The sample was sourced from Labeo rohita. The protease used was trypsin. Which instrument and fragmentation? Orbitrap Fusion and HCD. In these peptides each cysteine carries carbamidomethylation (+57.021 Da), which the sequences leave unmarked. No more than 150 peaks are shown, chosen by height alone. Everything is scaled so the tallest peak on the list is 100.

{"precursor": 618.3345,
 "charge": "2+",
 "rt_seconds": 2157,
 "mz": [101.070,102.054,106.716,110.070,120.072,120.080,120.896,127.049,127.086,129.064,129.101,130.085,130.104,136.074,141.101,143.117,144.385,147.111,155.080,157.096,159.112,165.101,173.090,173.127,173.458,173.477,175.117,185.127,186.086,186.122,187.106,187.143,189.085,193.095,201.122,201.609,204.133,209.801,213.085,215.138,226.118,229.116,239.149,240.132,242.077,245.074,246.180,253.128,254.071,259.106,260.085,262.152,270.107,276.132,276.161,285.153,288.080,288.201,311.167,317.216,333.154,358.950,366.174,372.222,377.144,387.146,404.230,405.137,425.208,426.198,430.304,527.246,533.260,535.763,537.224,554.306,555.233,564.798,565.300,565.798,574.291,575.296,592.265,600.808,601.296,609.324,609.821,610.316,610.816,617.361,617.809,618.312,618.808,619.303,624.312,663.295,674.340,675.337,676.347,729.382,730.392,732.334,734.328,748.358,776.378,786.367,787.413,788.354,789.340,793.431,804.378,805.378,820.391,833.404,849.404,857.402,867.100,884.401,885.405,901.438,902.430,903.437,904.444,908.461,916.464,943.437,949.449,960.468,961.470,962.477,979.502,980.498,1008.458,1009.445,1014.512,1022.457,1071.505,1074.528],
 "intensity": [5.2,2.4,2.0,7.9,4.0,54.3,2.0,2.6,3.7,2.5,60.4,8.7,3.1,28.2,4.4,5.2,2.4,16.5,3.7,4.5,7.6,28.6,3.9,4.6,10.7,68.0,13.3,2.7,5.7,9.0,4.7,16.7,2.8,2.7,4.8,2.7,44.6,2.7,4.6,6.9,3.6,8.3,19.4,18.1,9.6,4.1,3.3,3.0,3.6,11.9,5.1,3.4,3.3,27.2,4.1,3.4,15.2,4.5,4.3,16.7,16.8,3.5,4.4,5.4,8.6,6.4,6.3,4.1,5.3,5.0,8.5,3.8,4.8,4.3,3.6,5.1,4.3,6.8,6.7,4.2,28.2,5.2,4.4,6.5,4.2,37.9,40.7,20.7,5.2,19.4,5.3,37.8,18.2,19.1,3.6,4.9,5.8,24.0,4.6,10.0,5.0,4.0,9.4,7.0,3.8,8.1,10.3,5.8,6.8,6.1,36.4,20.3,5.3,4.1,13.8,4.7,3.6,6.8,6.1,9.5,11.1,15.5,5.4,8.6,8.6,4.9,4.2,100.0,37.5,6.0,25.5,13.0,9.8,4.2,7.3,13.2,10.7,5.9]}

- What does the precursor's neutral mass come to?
  First m/z − 1.00728, then × 2: 1234.654 Da.

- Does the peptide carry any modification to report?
  No, none.

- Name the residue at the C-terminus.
  Lysine, written K.

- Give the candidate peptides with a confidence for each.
  QKADEAYLIGK (99%)

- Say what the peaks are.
  101.070 a1, 102.054 immonium E, 129.101 y1-18, 130.085 y1-17, 130.104 y1-18 M+1, 136.074 immonium Y, 147.111 y1, 186.122 y2-18, 187.106 y2-17, 204.133 y2, 239.149 b2-18, 240.132 b2-17, 311.167 b3-17, 317.216 y3, 387.146 internal ADEA, 425.208 b4-18, 426.198 b4-17, 430.304 y4, 554.306 y10(2+), 555.233 b5-17, 609.324 precursor-18(2+), 609.821 precursor-17(2+), 788.354 b7-18, 789.340 b7-17, 793.431 y7, 901.438 b8-18, 902.430 b8-17, 908.461 y8, 979.502 y9, 980.498 y9 M+1, 1014.512 b9-18